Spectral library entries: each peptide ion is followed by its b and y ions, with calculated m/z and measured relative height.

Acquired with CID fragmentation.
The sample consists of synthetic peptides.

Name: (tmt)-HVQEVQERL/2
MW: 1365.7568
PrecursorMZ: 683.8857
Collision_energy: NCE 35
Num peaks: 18
288.203 27 y2
362.203 20 b4++
367.229 67 b1
411.737 13 b5++
466.298 53 b2
475.766 7 b6++
540.288 7 b7++
545.304 13 y4
594.356 33 b3
618.338 53 b8++
644.373 67 y5
723.399 87 b4
773.415 20 y6
822.467 53 b5
901.474 73 y7
950.526 33 b6
1000.542 100 y8
1079.568 47 b7

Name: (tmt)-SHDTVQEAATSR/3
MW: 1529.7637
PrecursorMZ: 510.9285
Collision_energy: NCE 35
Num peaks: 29
175.119 8 y1
217.622 2 y4++
227.634 7 b2++
262.151 11 y2
285.148 26 b3++
317.202 2 b1
335.672 100 b4++
363.199 53 y3
381.691 15 y7++
385.206 38 b5++
431.225 18 y8++
434.236 58 y4
449.235 88 b6++
454.261 17 b2
481.749 7 y9++
513.756 7 b7++
539.262 2 y10++
549.275 69 b8++
569.288 17 b3
584.793 22 b9++
634.315 90 y6
635.317 38 b10++
670.336 23 b4
678.833 3 b11++
762.374 77 y7
769.404 52 b5
861.442 10 y8
897.463 3 b6
962.490 2 y9

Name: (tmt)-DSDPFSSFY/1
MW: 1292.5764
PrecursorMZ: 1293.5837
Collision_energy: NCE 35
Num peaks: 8
432.229 4 b2
547.256 100 b3
644.309 2 b4
747.335 6 y6
791.377 13 b5
878.409 10 b6
965.441 17 b7
1112.510 24 b8

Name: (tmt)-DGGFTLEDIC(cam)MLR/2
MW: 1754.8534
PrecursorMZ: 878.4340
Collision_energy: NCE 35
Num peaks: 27
288.203 1 y2
345.197 15 b1
402.219 6 b2
419.243 2 y3
459.240 7 b3
575.783 1 y9++
579.274 8 y4
606.308 11 b4
649.318 1 y10++
677.828 2 y11++
692.358 100 y5
706.339 2 y12++
707.356 14 b5
807.385 19 y6
820.440 15 b6
936.428 9 y7
949.483 17 b7
1049.512 10 y8
1064.510 91 b8
1150.559 15 y9
1177.594 12 b9
1297.628 4 y10
1337.625 6 b10
1354.649 5 y11
1411.671 24 y12
1468.665 4 b11
1581.749 9 b12

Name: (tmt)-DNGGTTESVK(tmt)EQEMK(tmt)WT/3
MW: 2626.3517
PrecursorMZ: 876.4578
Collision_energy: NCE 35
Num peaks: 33
345.197 20 b1
459.240 5 b2
516.262 5 b3
573.283 4 b4
663.403 11 y3
674.331 6 b5
724.393 28 b10++
769.426 39 y8++
775.378 100 b6
788.915 24 b11++
794.443 25 y4
818.960 10 y9++
852.944 11 b12++
862.476 15 y10++
904.421 20 b7
917.465 40 b13++
923.486 9 y5
926.998 5 y11++
977.521 6 y12++
982.985 11 b14++
991.453 14 b8
1028.045 3 y13++
1051.544 14 y6
1056.556 6 y14++
1085.067 15 y15++
1090.521 7 b9
1142.088 19 y16++
1161.614 4 b15++
1180.587 12 y7
1447.779 1 b10
1537.845 3 y8
1576.822 2 b11
1723.945 1 y10